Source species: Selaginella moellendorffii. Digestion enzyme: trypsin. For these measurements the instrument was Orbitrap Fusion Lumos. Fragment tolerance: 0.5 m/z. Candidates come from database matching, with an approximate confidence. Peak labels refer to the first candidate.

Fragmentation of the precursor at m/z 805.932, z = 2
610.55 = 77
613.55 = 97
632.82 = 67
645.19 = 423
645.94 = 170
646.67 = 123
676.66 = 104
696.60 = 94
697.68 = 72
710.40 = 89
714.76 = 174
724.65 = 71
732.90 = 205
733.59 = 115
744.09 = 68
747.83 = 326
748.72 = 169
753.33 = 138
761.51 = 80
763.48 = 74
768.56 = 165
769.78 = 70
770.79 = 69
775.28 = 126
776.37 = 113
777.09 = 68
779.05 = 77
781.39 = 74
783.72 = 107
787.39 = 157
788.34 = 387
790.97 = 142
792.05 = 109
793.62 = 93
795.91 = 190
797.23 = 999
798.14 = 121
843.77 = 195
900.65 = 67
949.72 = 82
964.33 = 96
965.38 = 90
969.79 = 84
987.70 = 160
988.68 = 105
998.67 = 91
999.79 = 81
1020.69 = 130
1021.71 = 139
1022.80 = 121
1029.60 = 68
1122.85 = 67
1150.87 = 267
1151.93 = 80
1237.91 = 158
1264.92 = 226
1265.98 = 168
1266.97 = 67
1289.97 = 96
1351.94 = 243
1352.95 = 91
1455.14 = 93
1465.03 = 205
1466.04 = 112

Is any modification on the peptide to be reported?
No modification to report.

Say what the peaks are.
ion	m/z
y7	768.56
y9	998.67
y13	1455.14
b5	613.55
b6	714.76
b7	843.77
b8	900.65
b9	987.70
b10	1150.87
b11	1237.91
b12	1351.94
b13	1465.03
b6-H2O	696.60
b9-H2O	969.79
a10	1122.85
precursor-H2O^2	797.23
b9 13C	988.68
b10 13C	1151.93
b12 13C	1352.95
b13 13C	1466.04

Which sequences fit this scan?
RPVFITEGSYSNLK, probability 0.99

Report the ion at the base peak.
The peak at m/z 797.23 is precursor-H2O^2: the whole peptide after loss of water.